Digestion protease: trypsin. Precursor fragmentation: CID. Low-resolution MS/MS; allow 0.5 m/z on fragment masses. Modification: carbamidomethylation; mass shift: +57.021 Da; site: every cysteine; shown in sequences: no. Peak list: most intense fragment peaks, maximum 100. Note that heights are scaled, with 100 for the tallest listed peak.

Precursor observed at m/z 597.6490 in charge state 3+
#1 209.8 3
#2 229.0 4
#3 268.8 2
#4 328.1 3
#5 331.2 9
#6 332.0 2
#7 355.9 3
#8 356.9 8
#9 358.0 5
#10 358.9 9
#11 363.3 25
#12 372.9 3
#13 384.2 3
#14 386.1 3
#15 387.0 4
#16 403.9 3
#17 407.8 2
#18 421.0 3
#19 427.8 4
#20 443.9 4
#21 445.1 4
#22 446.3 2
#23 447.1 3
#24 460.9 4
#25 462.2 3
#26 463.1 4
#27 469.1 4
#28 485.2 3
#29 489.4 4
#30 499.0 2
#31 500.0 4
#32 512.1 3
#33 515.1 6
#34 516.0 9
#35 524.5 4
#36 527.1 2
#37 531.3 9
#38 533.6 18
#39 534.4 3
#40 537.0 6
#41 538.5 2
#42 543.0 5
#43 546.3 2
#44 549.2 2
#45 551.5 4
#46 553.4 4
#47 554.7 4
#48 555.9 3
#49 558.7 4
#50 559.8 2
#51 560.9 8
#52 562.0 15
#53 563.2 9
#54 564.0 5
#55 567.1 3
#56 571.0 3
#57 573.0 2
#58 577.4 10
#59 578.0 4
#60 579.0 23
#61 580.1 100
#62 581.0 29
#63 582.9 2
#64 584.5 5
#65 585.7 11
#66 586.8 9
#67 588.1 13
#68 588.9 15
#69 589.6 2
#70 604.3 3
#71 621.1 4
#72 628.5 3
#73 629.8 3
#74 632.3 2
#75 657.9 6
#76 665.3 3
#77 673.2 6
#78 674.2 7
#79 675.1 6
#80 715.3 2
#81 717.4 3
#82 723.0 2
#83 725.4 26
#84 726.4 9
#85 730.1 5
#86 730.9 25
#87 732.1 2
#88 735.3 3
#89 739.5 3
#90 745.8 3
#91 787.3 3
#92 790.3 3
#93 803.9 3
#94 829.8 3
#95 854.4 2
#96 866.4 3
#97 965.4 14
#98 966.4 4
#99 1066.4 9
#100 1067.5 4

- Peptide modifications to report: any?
  No modifications to list.

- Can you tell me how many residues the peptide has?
  A total of 17 residues.

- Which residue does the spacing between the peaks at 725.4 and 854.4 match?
  Observed difference: 129.0. Matching residue: glutamate (E). Residue mass: 129.0.

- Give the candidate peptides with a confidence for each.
  ANFLSAADFEPALIPSK - very high, 99%

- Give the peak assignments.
  y3 = 331.2, y7²⁺ = 363.3, b10²⁺ = 533.6, b6 = 604.3, y7 = 725.4, y7 isotope = 726.4, b14²⁺ = 730.9, b8 = 790.3, y8 = 854.4, b10 = 1066.4, b10 isotope = 1067.5

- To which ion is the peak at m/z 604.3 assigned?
  The signal at m/z 604.3 corresponds to b6, namely the first 6 residues (ANFLSA), charge 1+.

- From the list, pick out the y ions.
  y3, y7 and y8.

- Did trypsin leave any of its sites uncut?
  There are none.

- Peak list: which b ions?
  b6, b8, b10 and b14.